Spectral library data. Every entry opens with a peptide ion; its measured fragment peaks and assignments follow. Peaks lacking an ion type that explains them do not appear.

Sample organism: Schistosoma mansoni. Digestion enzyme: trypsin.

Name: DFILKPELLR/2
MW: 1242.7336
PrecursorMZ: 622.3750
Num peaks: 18
102.055 8 imm(E)
120.081 34 imm(F)
175.119 37 y1
215.139 13 EL-CO internal
227.102 11 PE internal
235.107 64 a2
242.186 10 LK internal
243.133 6 EL internal
263.102 73 b2
288.203 7 y2
340.187 12 PEL internal
376.186 18 b3
401.286 12 y3
610.354 12 y5-NH3
627.381 100 y5
755.477 51 y6
868.561 62 y7
981.645 14 y8
Confidence in the match: 99%

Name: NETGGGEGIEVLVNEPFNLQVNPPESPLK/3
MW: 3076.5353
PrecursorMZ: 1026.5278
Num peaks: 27
216.097 5 a2
217.134 3 PF-CO internal
226.083 3 b2-H2O
228.135 2 NL internal
242.149 2 LQ internal
244.093 10 b2
245.129 3 PF internal
345.140 3 b3
357.249 5 y3
359.171 13 PFN internal
411.188 4 PPES internal
444.282 9 y4
472.256 6 PFNL internal
600.313 4 PFNLQ internal
670.375 4 y6
767.430 100 y7
881.472 39 y8
944.397 3 b10
980.537 21 y9
1043.451 6 b11
1091.575 7 y10-NH3
1108.590 15 y10
1156.538 3 b12
1221.679 5 y11
1335.736 4 y12
1498.688 3 b15
1579.835 8 y14
Confidence in the match: 90%

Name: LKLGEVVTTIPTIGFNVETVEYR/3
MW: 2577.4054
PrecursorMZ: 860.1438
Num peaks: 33
181.097 11 PT-H2O internal
199.108 10 PT internal
242.187 3 b2
262.118 3 FN internal
319.140 3 GFN internal
338.182 20 y2
369.213 3 PTIG internal
399.224 3 LGEV internal
467.225 6 y3
566.294 7 y4
630.326 3 PTIGFN internal
640.404 7 b6
667.341 26 y5
739.474 9 b7
778.373 5 y6-H2O
796.384 55 y6
822.507 4 b8-H2O
840.516 6 b8
895.453 30 y7
923.556 12 b9-H2O
941.568 17 b9
992.466 6 y8-NH3
1009.495 44 y8
1036.638 19 b10-H2O
1054.651 26 b10
1156.563 25 y9
1196.563 5 y10-NH3
1213.584 100 y10
1234.736 4 b12-H2O
1326.673 17 y11
1427.713 8 y12
1506.750 7 y13-H2O
1524.769 44 y13
Confidence in the match: 99%

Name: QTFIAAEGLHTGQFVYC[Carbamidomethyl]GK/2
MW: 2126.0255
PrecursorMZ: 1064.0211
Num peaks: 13
147.111 28 y1
204.134 36 y2
212.102 33 b2-H2O
230.113 60 b2
359.170 51 b3-H2O
364.163 75 y3
377.180 42 b3
473.239 36 b4-NH3
527.227 100 y4
544.279 41 b5-NH3
958.450 32 y8
1059.486 44 y9
1637.777 39 y15
Confidence in the match: 99%